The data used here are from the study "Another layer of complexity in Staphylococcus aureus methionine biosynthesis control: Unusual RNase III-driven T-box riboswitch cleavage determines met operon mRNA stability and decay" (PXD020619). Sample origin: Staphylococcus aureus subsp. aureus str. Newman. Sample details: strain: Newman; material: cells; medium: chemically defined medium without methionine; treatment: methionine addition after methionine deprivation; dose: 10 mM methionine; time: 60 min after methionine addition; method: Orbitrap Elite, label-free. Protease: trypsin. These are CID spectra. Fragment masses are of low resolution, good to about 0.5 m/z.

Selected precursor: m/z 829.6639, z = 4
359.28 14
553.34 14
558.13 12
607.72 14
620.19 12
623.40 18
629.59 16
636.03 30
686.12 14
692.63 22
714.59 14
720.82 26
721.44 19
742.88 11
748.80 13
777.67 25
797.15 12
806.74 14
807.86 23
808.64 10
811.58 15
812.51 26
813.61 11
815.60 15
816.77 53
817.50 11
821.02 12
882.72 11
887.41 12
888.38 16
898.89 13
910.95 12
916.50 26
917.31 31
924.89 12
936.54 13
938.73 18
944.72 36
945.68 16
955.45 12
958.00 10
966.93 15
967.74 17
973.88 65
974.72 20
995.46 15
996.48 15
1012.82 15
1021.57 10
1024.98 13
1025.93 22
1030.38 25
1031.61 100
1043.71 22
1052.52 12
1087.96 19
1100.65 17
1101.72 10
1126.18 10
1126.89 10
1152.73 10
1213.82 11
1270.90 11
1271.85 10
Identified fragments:
mz,ion
359.28,y3 +SPR
553.34,y4 +H[Carbamidomethyl]
944.72,y7 +YDI
1043.71,y8 +V
1100.65,y9 +G
1213.82,y10 +L
1270.90,y11 +G
692.63,y12^2 +I
777.67,y14^2 +LG
973.88,y17^2 +NYD
1030.38,y18^2 +I
1087.96,y19^2 +D
1031.61,y27^3
623.40,b6
629.59,b11^2
686.12,b12^2 +I
938.73,b16^2
945.68,y7 iso1
1101.72,y9 iso1
1271.85,y11 iso1
Peptide matches:
1. SHGDLIKDFEDINYDLGIGLGVYDIH[Carbamidomethyl]SPR [65%]
Measured neutral mass: 3314.626 Da